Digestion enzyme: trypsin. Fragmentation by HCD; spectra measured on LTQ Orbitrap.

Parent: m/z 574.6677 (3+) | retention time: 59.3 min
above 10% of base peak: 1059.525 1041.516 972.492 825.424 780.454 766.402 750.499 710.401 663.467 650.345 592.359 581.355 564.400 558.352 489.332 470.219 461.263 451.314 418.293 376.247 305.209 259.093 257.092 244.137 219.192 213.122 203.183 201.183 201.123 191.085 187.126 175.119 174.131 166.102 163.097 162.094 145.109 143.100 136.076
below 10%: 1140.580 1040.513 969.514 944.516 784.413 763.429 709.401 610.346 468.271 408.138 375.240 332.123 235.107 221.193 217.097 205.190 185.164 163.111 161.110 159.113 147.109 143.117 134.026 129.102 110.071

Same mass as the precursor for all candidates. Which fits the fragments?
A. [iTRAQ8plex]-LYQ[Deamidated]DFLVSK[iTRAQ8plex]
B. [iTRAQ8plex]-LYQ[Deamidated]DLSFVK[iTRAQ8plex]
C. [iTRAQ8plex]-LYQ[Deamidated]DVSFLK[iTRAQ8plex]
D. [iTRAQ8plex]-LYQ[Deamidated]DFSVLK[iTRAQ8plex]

Final answer: D, [iTRAQ8plex]-LYQ[Deamidated]DFSVLK[iTRAQ8plex]. Matches (b and y ions) = 7 for A, 5 for B, 6 for C and 10 for D.

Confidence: 99%
Annotation:
ion	m/z
y1	451.314
y2	564.400
y3	663.467
y4	750.499
b1	418.293
b2	581.355
b3	710.401
b4	825.424
b5	972.492
b6	1059.525
b6-H2O	1041.516
b7-H2O	1140.580
int. FS-H2O	217.097
int. FS	235.107
int. YQ[Deamidated]D	408.138
immonium Y	136.076
intact tag	305.209